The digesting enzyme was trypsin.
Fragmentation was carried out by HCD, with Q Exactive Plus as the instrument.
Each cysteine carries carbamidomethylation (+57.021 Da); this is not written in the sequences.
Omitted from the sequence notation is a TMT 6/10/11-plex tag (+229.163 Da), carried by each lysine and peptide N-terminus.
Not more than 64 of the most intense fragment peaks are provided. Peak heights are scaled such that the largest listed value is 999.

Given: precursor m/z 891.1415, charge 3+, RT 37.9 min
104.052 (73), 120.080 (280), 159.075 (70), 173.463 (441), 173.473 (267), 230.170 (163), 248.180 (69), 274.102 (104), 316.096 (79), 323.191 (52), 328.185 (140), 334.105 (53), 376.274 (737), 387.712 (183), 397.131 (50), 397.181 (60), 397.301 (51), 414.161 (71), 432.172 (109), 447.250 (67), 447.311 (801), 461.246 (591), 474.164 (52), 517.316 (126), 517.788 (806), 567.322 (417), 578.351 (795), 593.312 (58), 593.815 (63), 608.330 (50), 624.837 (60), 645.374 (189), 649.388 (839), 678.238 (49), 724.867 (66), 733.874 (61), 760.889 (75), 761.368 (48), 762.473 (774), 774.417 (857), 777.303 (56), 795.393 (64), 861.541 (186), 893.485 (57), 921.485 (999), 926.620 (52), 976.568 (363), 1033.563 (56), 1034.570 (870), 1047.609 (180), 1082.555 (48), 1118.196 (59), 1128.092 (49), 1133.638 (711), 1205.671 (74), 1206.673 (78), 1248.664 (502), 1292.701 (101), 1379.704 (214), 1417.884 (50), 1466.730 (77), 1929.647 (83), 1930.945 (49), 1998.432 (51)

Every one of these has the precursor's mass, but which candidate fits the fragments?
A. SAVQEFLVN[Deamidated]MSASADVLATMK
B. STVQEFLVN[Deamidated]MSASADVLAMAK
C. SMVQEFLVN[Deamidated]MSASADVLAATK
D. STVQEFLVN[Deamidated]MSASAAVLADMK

STVQEFLVN[Deamidated]MSASADVLAMAK, candidate B. b and y ions with a match: 1 for A, 19 for B, 1 for C and 14 for D.

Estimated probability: 99%
Peaks accounted for:
104.052  Imm-M
120.080  Imm-F
159.075  internal SA
230.170  tag ion
274.102  internal SAD
316.096  internal N[Deamidated]MS-H2O
328.185  internal LVN[Deamidated]
334.105  internal N[Deamidated]MS
376.274  y1
447.311  y2
517.316  b3
578.351  y3
645.374  b4
649.388  y4
760.889  y13-H2O²⁺
762.473  y5
774.417  b5
861.541  y6
893.485  a6
921.485  b6
976.568  y7
1034.570  b7
1047.609  y8
1133.638  b8
1205.671  y10
1206.673  y10 iso1
1248.664  b9
1292.701  y11
1379.704  b10
1466.730  b11